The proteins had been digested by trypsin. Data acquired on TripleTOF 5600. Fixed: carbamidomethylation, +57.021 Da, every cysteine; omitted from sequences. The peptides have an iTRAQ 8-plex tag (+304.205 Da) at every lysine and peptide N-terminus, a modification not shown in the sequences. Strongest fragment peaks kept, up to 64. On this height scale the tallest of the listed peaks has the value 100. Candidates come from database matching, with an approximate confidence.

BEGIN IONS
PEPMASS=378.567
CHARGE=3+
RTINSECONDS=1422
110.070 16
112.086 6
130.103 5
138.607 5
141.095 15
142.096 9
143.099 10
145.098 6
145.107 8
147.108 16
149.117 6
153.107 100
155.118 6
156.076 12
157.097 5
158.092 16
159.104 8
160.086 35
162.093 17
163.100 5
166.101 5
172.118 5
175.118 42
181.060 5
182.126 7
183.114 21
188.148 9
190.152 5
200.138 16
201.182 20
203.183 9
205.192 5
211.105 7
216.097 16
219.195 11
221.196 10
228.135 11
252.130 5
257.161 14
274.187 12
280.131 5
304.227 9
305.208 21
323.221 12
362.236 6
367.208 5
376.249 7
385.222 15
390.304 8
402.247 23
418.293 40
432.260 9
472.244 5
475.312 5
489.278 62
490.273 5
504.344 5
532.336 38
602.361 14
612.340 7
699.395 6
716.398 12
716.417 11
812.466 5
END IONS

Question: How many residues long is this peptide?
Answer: It contains 7 residues.

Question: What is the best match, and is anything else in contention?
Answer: {"LNLSQVR": "secure, 99%"}

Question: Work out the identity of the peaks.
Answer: 112.086 = Imm-R-NH3, 158.092 = y1-NH3, 175.118 = y1, 257.161 = y2-NH3, 274.187 = y2, 385.222 = y3-NH3, 390.304 = a1, 402.247 = y3, 418.293 = b1, 472.244 = y4-NH3, 489.278 = y4, 504.344 = a2, 532.336 = b2, 602.361 = y5, 716.398 = y6

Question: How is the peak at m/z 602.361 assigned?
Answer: At m/z 602.361 the ion is y5, which denotes the last 5 residues (LSQVR), charge 1+.

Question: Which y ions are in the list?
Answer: y1, y2, y3, y4, y5 and y6.

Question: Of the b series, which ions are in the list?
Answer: b1 and b2.